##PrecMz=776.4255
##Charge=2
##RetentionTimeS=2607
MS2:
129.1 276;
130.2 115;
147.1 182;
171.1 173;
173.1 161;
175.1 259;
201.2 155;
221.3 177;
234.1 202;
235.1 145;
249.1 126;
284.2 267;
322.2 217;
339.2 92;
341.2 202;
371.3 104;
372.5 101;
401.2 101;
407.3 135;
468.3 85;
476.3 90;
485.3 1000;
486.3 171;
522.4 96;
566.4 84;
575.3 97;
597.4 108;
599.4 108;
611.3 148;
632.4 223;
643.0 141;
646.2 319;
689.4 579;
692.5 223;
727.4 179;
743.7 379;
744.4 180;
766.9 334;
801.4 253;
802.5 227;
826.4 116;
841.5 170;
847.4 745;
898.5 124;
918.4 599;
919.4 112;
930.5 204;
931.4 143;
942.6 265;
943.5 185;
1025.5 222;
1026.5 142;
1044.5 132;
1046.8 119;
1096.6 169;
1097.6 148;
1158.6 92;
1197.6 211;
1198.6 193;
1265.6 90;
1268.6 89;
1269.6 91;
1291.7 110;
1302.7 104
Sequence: VALATAAQVLENHSK
Reliability: 99%
Modifications: none; Theoretical neutral mass: 1550.8417 Da; Precursor error: -3.4 ppm; Cleavages seen: 11 of 14; From protein: TBC1 domain family member 22B (TBC1D22B, Q9NU19); Measured neutral mass: 1550.836 Da; Stretches of unproven order: V1-A2, A7-Q8, L10-E11
Marked peaks:
129.1,y1-H2O
147.1,y1
171.1,b2
234.1,y2
284.2,b3
371.3,y3
485.3,y4
486.3,y4 M+1
599.4,y11^2
727.4,y6
826.4,y7
1025.5,y9
1026.5,y9 M+1
1096.6,y10
1097.6,y10 M+1
1197.6,y11
1198.6,y11 M+1
1268.6,y12

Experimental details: The sample was prepared from Homo sapiens. Sample conditions: strain: HEK; material: cell lysate; extract: GFP-Trap immunoprecipitation, on-bead trypsin/LysC digest; time: 2 days after transfection. Digest: trypsin. Instrument: Orbitrap Fusion (fragmentation by HCD). Low-resolution MS/MS; allow 0.5 m/z on fragment masses.